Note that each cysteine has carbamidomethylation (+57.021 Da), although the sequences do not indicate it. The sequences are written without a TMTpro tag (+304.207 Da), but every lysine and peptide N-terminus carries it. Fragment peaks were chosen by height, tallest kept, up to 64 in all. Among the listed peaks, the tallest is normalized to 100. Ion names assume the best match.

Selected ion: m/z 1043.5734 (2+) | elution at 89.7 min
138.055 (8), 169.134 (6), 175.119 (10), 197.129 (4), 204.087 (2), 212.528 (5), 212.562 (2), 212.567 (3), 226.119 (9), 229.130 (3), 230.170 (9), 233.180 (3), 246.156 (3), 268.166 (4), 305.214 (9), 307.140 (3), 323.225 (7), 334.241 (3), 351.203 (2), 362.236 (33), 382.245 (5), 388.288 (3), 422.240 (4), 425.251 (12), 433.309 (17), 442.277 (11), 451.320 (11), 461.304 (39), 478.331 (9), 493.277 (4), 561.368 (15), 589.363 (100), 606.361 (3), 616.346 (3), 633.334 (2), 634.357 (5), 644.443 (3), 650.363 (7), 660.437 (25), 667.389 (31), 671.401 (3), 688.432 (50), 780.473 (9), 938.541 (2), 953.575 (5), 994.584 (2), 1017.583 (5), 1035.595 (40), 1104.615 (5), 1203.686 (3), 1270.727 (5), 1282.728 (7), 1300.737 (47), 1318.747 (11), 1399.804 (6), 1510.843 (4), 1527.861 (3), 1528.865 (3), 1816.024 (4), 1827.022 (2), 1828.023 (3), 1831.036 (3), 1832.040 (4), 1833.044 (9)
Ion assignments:
175.12,y1 +R
246.16,y2 +A
442.28,y4 +PV
667.39,y6 +PQ
780.47,y7 +I
938.54,y9 +GT
1035.60,y10 +P
362.24,b1 +G
461.30,b2 +V
589.36,b3 +Q
688.43,b4 +V
229.13,y2-NH3
425.25,y4-NH3
650.36,y6-NH3
1017.58,y10-H2O
1104.62,y11-H3PO4
1203.69,y12-H3PO4
1300.74,y13-H3PO4
1399.80,y14-H3PO4
1527.86,y15-H3PO4
671.40,b4-NH3
953.58,b7-H3PO4
334.24,a1
433.31,a2
561.37,a3
660.44,a4
994.58,parent-H3PO4 2+
169.13,int VP-CO
197.13,int VP
226.12,int PQ
268.17,int PVA
422.24,int PQPV
493.28,int PQPVA
305.21,whole tag
1528.87,y15-H3PO4 13C
Top candidate: GVQVPVS(+79.97)PGTIPQPVAR (confidence 99%)
Mods: phosphorylation on S7
Theoretical neutral mass: 2085.1308 Da
Explained intensity: 79%
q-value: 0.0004
Source protein: Protein Jade-1 (Jade1, Q6ZPI0)
Protein positions: 84-100
Species: Mus musculus
Observed mass: 2085.132 Da
Residues the ladder does not order: P5-S7, G9-T10, P12-Q13, P14-V15

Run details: Organism: Mus musculus. Recorded for this sample: run type: fraction series; material: leukemia cells from xenograft; health: CRLF2-rearranged Ph-like B-cell acute lymphoblastic leukemia; treatment: ruxolitinib in vivo; extract: TiO2 phosphopeptide enrichment; mixed channels: ruxolitinib 0, 3, 7, 28, 56 days in two xenograft models; fraction: 17. The peptides come from proteins digested with trypsin. The fragmentation method was HCD, and the measurements were made on Q Exactive HF.